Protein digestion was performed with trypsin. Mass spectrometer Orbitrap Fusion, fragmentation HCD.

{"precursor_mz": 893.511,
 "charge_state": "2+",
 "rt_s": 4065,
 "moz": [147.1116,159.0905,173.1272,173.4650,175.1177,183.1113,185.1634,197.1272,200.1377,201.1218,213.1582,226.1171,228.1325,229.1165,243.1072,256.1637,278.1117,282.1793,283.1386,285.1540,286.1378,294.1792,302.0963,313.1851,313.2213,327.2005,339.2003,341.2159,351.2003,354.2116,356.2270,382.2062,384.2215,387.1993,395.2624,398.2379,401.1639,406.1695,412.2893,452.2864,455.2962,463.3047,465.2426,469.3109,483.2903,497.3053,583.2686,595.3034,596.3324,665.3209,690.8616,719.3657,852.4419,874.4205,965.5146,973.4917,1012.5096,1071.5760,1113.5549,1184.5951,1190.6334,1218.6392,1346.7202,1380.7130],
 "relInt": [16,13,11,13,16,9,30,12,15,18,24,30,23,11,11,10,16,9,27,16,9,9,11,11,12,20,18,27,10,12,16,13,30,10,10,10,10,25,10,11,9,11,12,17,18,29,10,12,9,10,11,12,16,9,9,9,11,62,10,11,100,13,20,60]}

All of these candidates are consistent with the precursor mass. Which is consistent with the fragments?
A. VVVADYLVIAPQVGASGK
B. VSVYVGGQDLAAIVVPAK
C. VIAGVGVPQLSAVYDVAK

VIAGVGVPQLSAVYDVAK, option C.

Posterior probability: 99%
Identified fragments: 147.11 y1; 185.16 a2; 200.14 y2-H2O; 201.12 y2-NH3; 213.16 b2; 228.13 internal-AGV; 256.16 internal-VGV; 285.15 internal-AGVG; 286.14 internal-DVA; 313.19 internal-GVGV; 313.22 a4; 339.20 internal-PQL; 341.22 b4; 469.31 a6; 497.31 b6; 595.30 y5; 596.33 internal-PQLSAV; 852.44 y8; 965.51 y9; 1190.63 y11; 1346.72 y13
Apparently also in the isolation window: GPQVTVDGEVVTLPVATGHVSVTAEGR, 3+, precursor 892.47. Ions: 175.12 y1; 283.14 b3; 382.21 b4; 719.37 y7; 1012.51 y10; 1113.55 y11; 1184.60 y12; 1380.71 y14